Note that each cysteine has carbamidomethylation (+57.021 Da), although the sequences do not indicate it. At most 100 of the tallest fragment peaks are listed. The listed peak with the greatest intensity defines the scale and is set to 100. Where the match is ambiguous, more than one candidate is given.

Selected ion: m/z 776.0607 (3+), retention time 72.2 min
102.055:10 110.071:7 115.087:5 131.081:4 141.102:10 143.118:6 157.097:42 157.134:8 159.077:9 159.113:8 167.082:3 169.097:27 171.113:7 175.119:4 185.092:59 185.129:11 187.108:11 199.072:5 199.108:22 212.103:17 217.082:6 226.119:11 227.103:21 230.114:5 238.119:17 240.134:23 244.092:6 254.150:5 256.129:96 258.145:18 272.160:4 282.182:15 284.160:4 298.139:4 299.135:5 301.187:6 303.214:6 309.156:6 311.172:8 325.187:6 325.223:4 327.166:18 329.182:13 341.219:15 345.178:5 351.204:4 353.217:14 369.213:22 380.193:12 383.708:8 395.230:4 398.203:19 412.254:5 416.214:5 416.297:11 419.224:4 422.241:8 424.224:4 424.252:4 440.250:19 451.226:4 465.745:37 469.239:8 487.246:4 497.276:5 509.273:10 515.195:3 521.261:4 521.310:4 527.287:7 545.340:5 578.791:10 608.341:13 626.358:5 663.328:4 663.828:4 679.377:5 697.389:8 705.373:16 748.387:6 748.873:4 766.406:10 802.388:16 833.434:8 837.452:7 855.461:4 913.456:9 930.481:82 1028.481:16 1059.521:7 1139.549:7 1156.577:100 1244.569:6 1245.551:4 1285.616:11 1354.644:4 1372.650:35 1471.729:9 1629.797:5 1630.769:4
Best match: SPALASVASAVSEPEPQCELRK (prob. 99%)
Mods: only the fixed ones
Error: -1.4 ppm
Explained intensity: 81%
Bond coverage: 17 of 21
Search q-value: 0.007
From protein: Family with sequence similarity 8, member A1 (Fam8a1, Q3URQ4)
Protein positions: 45-66
Protein's organism: Mus musculus
Measured neutral mass: 2325.160 Da
Marked peaks:
imm E 102.06
AS-CO internal 131.08
PA-CO internal 141.10
VA-CO internal 143.12
a2 157.10
AL-CO internal 157.13
AS internal 159.08
SV-CO internal 159.11
b2-H2O 167.08
PA internal 169.10
VA internal 171.11
b2 185.09
AL internal 185.13
SV internal 187.11
SE-H2O internal 199.07
EP-CO internal 199.11
ASA-H2O internal 212.10
SE internal 217.08
PQ internal 226.12
EP internal 227.10
ASA internal 230.11
b3-H2O 238.12
ASV-H2O internal 240.13
LAS-H2O internal 254.15
b3 256.13
ASV internal 258.15
LAS internal 272.16
PAL internal 282.18
y2 303.21
ASVA internal 329.18
a4 341.22
SVAS internal 345.18
b4-H2O 351.20
PALA internal 353.22
b4 369.21
a5 412.25
y3 416.30
b5-H2O 422.24
b5 440.25
y7++ 465.75
b6-H2O 509.27
EPQC internal 515.20
y8-H2O++ 521.26
b6 527.29
y4 545.34
y9++ 578.79
b7-H2O 608.34
b8-H2O 679.38
b8 697.39
y5 705.37
b9-H2O 766.41
y6 833.43
b10-H2O 837.45
b10 855.46
y7-NH3 913.46
y7 930.48
y8 1059.52
y9-NH3 1139.55
y9 1156.58
y10 1285.62
y11-H2O 1354.64
y11 1372.65
y12 1471.73
y14 1629.80

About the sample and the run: The biological material was derived from Mus musculus. Conditions of this sample: material: testis. The proteins had been digested by trypsin. For these measurements the instrument was LTQ Orbitrap Velos.